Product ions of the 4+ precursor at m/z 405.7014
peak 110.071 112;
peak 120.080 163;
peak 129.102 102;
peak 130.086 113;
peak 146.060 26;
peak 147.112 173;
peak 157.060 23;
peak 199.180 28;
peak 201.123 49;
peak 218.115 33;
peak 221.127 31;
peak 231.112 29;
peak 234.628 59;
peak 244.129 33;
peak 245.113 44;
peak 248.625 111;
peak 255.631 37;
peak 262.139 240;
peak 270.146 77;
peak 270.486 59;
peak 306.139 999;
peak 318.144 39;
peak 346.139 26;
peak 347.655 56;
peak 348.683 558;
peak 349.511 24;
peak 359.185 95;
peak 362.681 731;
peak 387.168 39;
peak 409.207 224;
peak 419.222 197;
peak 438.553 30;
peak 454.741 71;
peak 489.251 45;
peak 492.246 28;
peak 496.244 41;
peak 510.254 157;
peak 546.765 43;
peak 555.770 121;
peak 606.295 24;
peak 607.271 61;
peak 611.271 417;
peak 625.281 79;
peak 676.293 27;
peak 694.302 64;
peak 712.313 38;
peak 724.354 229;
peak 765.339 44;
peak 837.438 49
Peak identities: 147.112 is y(1) +K, 262.139 is y(2) +D, 409.207 is y(3) +F, 510.254 is y(4) +T, 255.631 is y(4)^2, 625.281 is y(5) +D, 712.313 is y(6) +S, 359.185 is b(3) +RAM, 496.244 is b(4) +H, 248.625 is b(4)^2, 611.271 is b(5) +D, 306.139 is b(5)^2, 724.354 is b(6) +I, 362.681 is b(6)^2, 837.438 is b(7) +I, 419.222 is b(7)^2, 454.741 is b(8)^2 +A, 555.770 is b(10)^2 +SD, 606.295 is b(11)^2 +T, 129.102 is y(1)-18, 130.086 is y(1)-17, 244.129 is y(2)-18, 245.113 is y(2)-17, 492.246 is y(4)-18, 607.271 is y(5)-18, 694.302 is y(6)-18, 347.655 is y(6)-18^2, 765.339 is y(7)-18, 489.251 is b(9)-18^2, 546.765 is b(10)-18^2, 110.071 is H immonium, 120.080 is F immonium
Hits:
1) RAMHDIIASDTFDK (confidence 0.99)
Modified residues: none | Molecular formula: C69H110N20O23S | Calculated mass: 1618.7773 Da | Bonds covered: 11 of 13 | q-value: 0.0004 | Protein: Periplasmic chaperone Spy (spy, Q8XDZ4) | Location: 85-98 | Order taken from the database: R1-M3

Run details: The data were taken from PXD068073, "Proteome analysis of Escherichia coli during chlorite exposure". Taxonomy: Escherichia coli. Digestion: trypsin. Acquisition instrument: Orbitrap Astral.